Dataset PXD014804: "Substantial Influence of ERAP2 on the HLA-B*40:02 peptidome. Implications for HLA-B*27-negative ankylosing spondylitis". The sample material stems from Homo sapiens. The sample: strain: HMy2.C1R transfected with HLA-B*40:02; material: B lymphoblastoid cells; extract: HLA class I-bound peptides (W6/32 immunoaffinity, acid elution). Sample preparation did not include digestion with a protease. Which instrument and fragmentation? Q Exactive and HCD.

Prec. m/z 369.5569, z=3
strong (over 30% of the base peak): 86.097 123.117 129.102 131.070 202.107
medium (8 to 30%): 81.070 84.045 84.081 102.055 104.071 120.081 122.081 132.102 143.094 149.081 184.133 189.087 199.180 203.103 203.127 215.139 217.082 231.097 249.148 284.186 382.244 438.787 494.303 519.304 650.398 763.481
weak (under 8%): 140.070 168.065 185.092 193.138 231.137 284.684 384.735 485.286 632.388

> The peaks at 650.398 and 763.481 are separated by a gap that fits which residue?
Gap 113.083: leucine or isoleucine (L/I), residue mass 113.084.

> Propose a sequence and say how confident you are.
1) TELLARYKL | 0.99

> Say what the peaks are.
86.097 [imm. L/I], 203.103 [a2], 650.398 [y5], 84.045 [imm. E-H2O], 763.481 [y6], 438.787 [y7^2], 84.081 [imm. K-NH3], 382.244 [y6^2], 519.304 [internal-ARYK], 231.097 [b2], 132.102 [y1], 102.055 [imm. E], 494.303 [y8-H2O^2]

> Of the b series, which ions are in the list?
b2.

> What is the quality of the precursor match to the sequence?
Error in ppm: -0.6 (calculated m/z 369.5571).

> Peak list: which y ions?
y1, y5, y6 and y7.